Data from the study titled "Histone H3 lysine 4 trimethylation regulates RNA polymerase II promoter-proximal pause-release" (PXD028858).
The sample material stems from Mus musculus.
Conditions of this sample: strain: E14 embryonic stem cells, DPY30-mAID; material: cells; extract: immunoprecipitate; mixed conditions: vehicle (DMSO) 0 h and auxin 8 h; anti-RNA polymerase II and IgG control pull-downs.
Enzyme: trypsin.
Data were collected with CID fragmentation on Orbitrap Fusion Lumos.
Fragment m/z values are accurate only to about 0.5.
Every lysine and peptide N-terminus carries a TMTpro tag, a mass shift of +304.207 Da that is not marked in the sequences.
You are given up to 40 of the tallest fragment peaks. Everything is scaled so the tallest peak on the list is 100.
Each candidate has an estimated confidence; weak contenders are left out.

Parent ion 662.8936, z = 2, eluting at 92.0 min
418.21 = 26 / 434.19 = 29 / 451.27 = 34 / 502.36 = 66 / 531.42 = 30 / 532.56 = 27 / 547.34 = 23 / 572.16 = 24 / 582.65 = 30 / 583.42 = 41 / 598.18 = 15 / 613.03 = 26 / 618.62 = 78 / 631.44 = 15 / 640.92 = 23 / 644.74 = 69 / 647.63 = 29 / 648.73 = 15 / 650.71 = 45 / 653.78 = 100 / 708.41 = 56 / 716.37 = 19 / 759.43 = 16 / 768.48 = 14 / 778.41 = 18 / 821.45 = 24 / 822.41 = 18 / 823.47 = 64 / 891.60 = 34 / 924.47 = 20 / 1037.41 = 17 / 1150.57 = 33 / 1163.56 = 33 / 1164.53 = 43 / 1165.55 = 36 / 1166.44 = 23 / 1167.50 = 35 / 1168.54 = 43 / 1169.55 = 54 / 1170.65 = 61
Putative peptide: EIFETLIR
ID confidence: very high, 99%
PTMs: only the fixed ones; Calculated mass: 1323.7723 Da; Share of listed intensity explained: 30%; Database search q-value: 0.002; Protein: Glutamine--fructose-6-phosphate aminotransferase [isomerizing] 2 (Gfpt2, Q9Z2Z9); Protein's organism: Mus musculus; Neutral mass: 1323.773 Da
Fragment ions: 434.19 b1, 502.36 y4, 547.34 b2, 631.44 y5, 653.78 prec-H2O^2, 778.41 y6, 823.47 b4, 891.60 y7, 924.47 b5, 1037.41 b6, 1150.57 b7